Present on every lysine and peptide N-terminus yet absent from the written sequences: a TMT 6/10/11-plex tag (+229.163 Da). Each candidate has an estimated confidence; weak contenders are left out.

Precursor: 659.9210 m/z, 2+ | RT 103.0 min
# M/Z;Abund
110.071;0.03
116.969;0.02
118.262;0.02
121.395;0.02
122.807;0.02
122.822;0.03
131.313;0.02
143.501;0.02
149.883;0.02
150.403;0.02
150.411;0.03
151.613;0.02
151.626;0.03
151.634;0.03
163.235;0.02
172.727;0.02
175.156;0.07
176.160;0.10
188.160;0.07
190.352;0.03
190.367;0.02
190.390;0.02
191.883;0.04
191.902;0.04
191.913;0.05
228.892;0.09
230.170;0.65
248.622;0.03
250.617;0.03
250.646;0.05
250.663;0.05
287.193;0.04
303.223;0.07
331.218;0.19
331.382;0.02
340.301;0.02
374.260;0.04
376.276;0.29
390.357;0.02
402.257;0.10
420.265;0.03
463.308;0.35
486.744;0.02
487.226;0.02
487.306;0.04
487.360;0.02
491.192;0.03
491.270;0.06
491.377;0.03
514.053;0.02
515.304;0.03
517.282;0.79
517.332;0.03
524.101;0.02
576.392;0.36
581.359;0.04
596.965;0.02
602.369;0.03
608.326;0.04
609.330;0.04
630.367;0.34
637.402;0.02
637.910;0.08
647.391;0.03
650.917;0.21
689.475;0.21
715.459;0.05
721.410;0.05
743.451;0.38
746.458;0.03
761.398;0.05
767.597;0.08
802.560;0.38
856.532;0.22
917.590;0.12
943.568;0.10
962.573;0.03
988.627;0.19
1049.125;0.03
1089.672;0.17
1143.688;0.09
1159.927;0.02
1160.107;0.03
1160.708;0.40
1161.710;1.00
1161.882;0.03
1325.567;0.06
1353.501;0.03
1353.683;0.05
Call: TADLILSK
Reliability: high, 99%
Runners-up: n/a
Mods: only the fixed ones; Formula: C54[13C]8H109N11[15N]2O17; Calculated mass: 1317.8273 Da; Precursor mass error: +0.1 ppm; Order not shown by the fragments: none
Peak annotations:
* 230.17 = whole tag
* 303.22 = a1
* 331.22 = b1
* 374.26 = a2
* 376.28 = y1
* 402.26 = b2
* 463.31 = y2
* 517.28 = b3
* 576.39 = y3
* 602.37 = a4
* 630.37 = b4
* 650.92 = precursor-H2O++
* 689.48 = y4
* 715.46 = a5
* 743.45 = b5
* 802.56 = y5
* 856.53 = b6
* 917.59 = y6
* 943.57 = b7
* 988.63 = y7

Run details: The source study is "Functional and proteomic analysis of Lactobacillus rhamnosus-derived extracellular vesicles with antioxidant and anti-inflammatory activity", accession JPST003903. Biological source: Lacticaseibacillus rhamnosus. Sample conditions: strain: BS-Pro-8 (KCTC 15876BP); material: bacterial vesicles (extracellular vesicles and cell-derived vesicles, pooled); method: TMT 6-plex, nano-LC C18, Orbitrap Exploris 480; tmt channels: extracellular vesicles and cell-derived vesicles. Cleaved with trypsin. Method used for fragmentation: HCD.